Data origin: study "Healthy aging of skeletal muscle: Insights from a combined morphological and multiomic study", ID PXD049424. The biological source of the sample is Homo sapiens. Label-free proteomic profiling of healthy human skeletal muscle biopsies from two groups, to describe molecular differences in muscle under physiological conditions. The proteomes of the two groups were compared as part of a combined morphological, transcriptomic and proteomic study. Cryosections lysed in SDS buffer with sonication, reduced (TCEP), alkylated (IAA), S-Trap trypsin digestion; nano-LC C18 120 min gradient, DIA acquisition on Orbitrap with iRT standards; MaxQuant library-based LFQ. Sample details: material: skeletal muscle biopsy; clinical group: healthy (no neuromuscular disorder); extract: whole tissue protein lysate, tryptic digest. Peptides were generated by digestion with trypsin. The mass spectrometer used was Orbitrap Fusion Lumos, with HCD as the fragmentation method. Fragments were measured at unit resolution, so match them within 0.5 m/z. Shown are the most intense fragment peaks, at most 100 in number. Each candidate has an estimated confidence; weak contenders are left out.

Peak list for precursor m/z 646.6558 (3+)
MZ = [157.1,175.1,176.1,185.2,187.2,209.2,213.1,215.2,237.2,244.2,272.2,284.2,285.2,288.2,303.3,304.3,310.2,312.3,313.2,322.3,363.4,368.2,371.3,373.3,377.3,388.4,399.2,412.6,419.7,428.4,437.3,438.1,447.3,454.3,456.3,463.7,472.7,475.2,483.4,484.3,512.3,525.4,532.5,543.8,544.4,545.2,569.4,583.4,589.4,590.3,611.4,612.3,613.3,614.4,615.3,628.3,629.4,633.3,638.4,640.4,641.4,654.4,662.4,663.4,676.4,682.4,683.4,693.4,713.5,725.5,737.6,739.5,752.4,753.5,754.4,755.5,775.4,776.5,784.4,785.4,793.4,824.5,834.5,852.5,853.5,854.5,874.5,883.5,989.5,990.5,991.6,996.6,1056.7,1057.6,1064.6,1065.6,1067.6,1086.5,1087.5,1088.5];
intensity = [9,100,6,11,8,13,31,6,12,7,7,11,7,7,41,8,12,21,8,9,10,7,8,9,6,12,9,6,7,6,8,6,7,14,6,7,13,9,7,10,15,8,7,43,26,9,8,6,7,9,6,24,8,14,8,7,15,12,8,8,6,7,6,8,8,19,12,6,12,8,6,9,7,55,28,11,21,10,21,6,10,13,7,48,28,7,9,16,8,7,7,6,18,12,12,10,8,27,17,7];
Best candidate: GFGHIGIAVPDVYSAC(+47.98)KR, probable
Elemental formula: C85H132N24O26S | Precursor mass error: -0.5 ppm | Explained intensity: 50% | Cleavages seen: 14 of 17 | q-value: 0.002 | From protein: Lactoylglutathione lyase (GLO1, Q04760) | Position in protein: 124-141 | Species: Homo sapiens | Measured neutral mass: 1936.946 Da
Fragment matches: [(157.1, "y1-H2O"), (175.1, "y1"), (187.2, "b2-H2O"), (244.2, "b3-H2O"), (303.3, "y2"), (371.3, "a4"), (377.3, "b8++"), (388.4, "y6++"), (399.2, "b4"), (437.3, "y3-NH3"), (454.3, "y3"), (475.2, "b10++"), (484.3, "a5"), (512.3, "b5"), (525.4, "y4"), (543.8, "y9++"), (569.4, "b6"), (612.3, "y5"), (613.3, "y5 isotope"), (682.4, "b7"), (753.5, "b8"), (754.4, "b8 isotope"), (775.4, "y6"), (776.5, "y6 isotope"), (834.5, "b9-H2O"), (852.5, "b9"), (853.5, "b9 isotope"), (874.5, "y7"), (989.5, "y8"), (1064.6, "b11"), (1065.6, "b11 isotope"), (1086.5, "y9"), (1087.5, "y9 isotope")]